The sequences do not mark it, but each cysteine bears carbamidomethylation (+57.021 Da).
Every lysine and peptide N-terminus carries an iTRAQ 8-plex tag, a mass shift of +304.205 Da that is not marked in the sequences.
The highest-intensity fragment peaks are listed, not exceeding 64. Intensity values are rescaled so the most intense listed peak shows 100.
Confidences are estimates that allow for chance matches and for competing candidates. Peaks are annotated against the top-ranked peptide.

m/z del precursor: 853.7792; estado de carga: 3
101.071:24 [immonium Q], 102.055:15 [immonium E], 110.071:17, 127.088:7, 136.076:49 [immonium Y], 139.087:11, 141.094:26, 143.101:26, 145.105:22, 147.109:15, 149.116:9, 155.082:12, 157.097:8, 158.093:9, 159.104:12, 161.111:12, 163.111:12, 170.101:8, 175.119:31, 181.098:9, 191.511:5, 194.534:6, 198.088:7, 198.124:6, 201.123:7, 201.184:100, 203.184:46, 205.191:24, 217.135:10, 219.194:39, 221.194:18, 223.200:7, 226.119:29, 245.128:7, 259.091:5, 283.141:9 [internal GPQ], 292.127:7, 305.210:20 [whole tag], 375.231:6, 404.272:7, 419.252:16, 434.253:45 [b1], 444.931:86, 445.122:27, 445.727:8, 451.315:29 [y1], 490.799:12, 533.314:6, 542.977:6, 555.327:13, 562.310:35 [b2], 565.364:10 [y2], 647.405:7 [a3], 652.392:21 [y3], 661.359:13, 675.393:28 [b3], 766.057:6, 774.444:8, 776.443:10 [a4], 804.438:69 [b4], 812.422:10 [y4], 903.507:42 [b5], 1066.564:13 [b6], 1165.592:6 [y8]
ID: EQLEVYQSLGPQACSNK, very strong, 99%
PTMs: only the fixed ones
Elemental formula: C96[13C]14H179N29[15N]2O36S
Theoretical neutral mass: 2558.3260 Da
Matched intensity: 36%
Backbone bonds with an ion: 11 of 16
Neutral mass: 2558.316 Da

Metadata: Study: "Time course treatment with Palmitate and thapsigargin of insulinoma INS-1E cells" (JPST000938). The sample was prepared from Rattus rattus. Sample details: material: INS-1E insulinoma cells; strain: INS-1E. Proteins were digested with trypsin. Note that the data were acquired on LTQ Orbitrap Velos with HCD fragmentation.